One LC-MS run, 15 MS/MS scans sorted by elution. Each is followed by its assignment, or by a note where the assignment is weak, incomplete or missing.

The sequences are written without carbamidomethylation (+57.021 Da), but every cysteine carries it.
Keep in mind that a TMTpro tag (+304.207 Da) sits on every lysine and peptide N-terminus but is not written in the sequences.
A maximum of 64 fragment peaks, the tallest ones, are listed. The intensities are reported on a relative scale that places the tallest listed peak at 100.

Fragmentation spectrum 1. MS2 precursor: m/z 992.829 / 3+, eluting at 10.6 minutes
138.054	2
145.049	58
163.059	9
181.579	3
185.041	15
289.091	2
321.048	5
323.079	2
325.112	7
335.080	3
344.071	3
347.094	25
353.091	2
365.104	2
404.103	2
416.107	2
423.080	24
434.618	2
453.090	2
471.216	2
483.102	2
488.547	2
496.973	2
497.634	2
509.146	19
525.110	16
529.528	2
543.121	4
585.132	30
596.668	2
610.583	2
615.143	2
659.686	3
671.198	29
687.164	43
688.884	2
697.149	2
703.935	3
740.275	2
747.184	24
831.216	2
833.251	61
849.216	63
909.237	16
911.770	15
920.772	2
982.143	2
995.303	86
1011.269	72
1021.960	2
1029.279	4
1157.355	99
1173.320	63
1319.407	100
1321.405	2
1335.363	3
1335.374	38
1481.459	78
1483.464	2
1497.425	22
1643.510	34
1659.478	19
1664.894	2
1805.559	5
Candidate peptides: no peptide assigned

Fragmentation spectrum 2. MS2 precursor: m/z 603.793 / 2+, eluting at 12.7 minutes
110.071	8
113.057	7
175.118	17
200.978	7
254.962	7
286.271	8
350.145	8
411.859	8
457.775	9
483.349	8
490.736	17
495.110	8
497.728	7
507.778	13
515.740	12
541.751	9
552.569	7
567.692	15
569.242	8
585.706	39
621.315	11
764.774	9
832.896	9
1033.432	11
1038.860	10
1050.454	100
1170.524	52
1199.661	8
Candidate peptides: none found

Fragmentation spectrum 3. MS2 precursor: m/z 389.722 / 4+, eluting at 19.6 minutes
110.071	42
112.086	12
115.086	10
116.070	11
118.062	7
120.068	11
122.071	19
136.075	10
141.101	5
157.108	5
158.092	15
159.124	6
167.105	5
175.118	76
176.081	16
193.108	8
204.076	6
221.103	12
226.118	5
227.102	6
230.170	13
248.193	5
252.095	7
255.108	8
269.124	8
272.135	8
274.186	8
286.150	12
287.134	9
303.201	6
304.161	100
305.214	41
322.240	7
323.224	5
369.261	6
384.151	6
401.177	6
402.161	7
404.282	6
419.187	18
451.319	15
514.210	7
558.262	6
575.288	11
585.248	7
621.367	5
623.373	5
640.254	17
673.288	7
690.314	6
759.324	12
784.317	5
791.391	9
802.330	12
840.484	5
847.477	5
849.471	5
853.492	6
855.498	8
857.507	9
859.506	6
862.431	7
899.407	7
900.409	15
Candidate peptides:
- KEDRDER 99%
PTMs: only the fixed ones
From protein: Cell division cycle and apoptosis regulator protein 1 (Ccar1, Q8CH18)
Species: Mus musculus
Interpreted peaks: 112.086: imm R-NH3 | 157.108: y1-H2O | 158.092: y1-NH3 | 175.118: y1 | 286.150: y2-H2O | 287.134: y2-NH3 | 304.161: y2 | 305.214: cleaved tag | 369.261: b1++ | 401.177: y3-H2O | 402.161: y3-NH3 | 419.187: y3 | 558.262: y4-NH3 | 575.288: y4 | 673.288: y5-NH3 | 690.314: y5 | 802.330: y6-NH3

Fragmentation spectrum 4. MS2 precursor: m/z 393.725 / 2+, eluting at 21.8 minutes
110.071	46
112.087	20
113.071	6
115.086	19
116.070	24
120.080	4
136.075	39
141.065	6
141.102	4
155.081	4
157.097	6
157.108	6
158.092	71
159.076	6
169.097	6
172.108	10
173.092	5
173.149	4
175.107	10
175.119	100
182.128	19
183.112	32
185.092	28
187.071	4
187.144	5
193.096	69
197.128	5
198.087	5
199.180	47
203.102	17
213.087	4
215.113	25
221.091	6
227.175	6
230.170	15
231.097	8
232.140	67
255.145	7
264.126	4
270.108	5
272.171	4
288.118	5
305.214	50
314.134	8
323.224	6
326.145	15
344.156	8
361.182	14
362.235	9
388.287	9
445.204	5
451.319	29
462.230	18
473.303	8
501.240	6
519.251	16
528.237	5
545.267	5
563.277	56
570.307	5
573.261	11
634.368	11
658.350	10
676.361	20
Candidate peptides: unassigned

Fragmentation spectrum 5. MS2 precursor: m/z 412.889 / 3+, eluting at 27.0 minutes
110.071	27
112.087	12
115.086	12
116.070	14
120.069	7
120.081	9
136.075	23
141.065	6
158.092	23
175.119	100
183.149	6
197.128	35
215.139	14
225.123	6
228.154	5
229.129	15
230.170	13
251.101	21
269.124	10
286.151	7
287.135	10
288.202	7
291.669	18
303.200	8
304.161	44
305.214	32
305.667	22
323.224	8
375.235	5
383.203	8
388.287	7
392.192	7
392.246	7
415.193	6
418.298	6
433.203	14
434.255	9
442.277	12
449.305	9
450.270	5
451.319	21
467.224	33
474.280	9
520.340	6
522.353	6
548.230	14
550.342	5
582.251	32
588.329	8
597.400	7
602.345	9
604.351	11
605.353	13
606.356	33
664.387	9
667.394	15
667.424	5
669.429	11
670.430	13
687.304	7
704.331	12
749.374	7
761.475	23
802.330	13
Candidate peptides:
- LDRDEER 98%
PTMs: only the fixed ones
From protein: Ubiquitin carboxyl-terminal hydrolase 8 (Usp8, Q80U87)
Species: Mus musculus
Interpreted peaks: 112.087: imm R-NH3 | 158.092: y1-NH3 | 175.119: y1 | 286.151: y2-H2O | 287.135: y2-NH3 | 304.161: y2 | 305.214: cleaved tag | 415.193: y3-H2O | 418.298: b1 | 433.203: y3 | 548.230: y4 | 687.304: y5-NH3 | 704.331: y5 | 802.330: y6-NH3

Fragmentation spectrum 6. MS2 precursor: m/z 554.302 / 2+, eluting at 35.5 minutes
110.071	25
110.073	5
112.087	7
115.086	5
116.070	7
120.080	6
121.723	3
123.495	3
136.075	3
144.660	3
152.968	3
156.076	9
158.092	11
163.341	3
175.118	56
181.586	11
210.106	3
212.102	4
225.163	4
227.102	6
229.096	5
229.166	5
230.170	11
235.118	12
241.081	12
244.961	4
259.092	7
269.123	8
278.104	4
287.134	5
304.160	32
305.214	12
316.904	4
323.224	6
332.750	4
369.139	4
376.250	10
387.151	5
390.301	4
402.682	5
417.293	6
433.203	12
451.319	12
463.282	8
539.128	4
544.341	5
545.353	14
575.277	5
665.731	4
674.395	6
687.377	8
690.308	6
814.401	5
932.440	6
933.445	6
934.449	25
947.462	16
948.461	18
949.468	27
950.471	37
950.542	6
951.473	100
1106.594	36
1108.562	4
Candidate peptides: none found

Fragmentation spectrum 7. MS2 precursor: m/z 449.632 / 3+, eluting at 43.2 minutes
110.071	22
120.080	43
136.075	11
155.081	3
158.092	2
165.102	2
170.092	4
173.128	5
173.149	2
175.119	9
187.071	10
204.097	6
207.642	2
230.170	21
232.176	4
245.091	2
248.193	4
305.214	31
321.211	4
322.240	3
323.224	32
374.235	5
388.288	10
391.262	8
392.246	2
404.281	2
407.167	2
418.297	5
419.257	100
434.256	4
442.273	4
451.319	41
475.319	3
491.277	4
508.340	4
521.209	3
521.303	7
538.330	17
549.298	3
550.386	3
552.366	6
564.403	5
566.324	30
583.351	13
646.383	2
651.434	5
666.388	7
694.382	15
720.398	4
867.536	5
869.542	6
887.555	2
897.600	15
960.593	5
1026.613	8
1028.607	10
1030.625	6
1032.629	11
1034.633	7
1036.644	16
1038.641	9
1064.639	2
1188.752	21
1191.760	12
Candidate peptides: unassigned

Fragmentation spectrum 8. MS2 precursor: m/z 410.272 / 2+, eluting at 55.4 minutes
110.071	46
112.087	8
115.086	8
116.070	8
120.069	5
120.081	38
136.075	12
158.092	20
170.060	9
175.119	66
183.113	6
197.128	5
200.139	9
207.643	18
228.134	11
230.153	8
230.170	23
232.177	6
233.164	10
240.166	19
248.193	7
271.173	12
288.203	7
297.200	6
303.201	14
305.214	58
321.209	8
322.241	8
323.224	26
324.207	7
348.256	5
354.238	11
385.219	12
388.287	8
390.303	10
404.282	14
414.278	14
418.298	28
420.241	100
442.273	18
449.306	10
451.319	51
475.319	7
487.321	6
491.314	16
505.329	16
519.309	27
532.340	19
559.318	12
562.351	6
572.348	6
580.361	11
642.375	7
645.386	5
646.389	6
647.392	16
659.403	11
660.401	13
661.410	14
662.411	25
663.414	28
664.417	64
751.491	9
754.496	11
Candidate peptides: unknown

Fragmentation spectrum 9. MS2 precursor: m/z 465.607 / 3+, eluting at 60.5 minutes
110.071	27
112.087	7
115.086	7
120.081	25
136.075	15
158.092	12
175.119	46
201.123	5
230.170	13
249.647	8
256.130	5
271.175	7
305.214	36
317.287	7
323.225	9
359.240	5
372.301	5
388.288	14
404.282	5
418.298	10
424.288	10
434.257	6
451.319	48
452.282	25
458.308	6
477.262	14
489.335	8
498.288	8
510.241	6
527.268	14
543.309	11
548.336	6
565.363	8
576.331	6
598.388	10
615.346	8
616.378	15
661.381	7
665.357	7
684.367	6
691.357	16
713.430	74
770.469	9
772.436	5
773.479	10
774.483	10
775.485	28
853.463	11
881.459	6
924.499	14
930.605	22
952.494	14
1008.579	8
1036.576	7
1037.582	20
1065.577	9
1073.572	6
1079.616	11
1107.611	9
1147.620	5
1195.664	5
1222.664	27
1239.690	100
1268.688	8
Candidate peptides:
- LGTGGFGNVIR 20%
- ALHSACK 15%
Different peptides fit this precursor.
Interpreted peaks under the best match: 112.087: imm R-NH3 | 120.081: imm F | 158.092: y1-NH3 | 175.119: y1 | 271.175: y2-NH3 | 305.214: cleaved tag | 418.298: b1 | 1079.616: a9 | 1107.611: b9

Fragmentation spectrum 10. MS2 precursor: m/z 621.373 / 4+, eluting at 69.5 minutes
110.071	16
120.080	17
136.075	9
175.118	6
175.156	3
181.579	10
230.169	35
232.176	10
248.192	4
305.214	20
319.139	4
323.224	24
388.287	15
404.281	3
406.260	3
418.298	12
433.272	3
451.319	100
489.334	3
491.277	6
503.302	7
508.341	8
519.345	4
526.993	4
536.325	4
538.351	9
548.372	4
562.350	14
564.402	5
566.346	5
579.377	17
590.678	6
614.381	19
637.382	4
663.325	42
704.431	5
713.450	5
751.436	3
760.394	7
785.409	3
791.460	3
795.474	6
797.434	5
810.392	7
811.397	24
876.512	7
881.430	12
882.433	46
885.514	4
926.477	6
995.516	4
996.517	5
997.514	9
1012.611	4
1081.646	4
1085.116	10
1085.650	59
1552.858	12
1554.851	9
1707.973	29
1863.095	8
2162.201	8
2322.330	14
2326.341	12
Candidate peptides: unassigned

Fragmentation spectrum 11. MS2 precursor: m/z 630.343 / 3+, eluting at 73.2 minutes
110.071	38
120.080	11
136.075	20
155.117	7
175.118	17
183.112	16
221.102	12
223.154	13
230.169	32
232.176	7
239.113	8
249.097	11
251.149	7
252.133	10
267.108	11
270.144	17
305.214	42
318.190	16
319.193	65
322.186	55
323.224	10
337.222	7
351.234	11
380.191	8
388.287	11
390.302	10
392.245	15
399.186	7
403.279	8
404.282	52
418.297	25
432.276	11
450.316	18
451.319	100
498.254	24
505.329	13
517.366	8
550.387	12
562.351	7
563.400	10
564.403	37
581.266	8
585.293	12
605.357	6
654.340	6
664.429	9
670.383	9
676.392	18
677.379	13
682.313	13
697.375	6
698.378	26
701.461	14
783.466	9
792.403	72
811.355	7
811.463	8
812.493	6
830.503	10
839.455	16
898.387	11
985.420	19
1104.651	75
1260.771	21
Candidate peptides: unassigned

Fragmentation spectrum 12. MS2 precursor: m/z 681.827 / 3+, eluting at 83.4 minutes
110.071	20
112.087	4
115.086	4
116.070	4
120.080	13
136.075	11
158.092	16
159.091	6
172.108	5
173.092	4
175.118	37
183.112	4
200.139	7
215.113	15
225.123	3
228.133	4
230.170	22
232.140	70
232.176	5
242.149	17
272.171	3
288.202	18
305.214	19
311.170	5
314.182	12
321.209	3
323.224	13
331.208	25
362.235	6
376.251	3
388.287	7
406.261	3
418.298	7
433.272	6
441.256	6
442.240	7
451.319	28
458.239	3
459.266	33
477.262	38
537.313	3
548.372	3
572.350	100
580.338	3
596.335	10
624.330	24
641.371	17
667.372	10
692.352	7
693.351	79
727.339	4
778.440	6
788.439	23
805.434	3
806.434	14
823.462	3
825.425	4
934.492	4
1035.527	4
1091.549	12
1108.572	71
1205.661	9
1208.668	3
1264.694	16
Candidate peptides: not identified

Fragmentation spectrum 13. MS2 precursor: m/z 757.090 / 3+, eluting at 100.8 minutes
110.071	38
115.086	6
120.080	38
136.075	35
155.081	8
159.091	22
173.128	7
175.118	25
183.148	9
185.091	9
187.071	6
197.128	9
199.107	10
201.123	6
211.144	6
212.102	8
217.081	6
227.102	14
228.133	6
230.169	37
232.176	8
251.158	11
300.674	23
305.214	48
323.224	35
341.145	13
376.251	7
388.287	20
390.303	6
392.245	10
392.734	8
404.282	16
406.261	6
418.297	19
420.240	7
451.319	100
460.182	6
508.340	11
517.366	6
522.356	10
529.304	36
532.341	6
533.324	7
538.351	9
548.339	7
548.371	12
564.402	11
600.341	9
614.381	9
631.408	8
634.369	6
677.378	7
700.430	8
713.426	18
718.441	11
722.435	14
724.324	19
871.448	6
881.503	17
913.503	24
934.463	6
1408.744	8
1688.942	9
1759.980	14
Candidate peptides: unknown

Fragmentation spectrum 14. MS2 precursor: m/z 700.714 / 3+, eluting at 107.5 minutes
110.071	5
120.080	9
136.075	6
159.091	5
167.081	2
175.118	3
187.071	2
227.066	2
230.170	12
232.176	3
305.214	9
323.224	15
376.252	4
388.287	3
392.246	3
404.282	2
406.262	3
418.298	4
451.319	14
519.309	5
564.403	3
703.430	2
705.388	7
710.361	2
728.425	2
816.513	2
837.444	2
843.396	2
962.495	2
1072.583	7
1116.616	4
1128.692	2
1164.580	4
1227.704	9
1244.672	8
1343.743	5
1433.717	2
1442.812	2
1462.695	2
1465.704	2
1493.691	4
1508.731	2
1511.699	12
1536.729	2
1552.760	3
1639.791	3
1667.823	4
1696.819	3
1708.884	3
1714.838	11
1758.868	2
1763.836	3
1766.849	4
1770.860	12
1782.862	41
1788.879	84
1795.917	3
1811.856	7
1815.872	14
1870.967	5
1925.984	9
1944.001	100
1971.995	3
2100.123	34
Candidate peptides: unassigned

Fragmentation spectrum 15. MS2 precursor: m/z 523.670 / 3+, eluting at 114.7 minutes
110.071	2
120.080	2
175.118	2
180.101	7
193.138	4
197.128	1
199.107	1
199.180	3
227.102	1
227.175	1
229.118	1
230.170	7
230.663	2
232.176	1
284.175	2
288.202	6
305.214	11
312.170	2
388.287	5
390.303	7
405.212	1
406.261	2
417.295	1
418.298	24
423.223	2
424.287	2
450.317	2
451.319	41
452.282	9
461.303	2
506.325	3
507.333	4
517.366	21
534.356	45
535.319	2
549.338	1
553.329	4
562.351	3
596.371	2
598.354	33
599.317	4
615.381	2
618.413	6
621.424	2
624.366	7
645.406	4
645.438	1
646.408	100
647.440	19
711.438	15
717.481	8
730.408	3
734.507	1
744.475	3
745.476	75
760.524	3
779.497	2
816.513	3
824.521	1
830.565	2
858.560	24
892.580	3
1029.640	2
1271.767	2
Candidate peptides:
- IVEVLLM(ox)K 98%
PTMs: oxidation on M7
From protein: RNA-binding motif protein, X chromosome (Rbmx, Q9WV02)
Species: Mus musculus
Interpreted peaks: 199.180: int(LL-CO) | 227.175: int(LL) | 229.118: int(VE) | 305.214: cleaved tag | 390.303: a1 | 418.298: b1 | 451.319: y1 | 517.366: b2 | 534.356: y2-CH4SO | 598.354: y2 | 618.413: a3 | 646.408: b3 | 647.440: y3-CH4SO | 711.438: y3 | 717.481: a4 | 745.476: b4 | 760.524: y4-CH4SO | 824.521: y4 | 830.565: a5 | 858.560: b5

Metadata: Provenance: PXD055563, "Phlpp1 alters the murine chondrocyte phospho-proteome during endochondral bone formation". Taxon: Mus musculus. The sample: material: chondrocytes; extract: total protein (unenriched); fraction: 11. Proteolysis was carried out with trypsin. Measured on Orbitrap Fusion Lumos.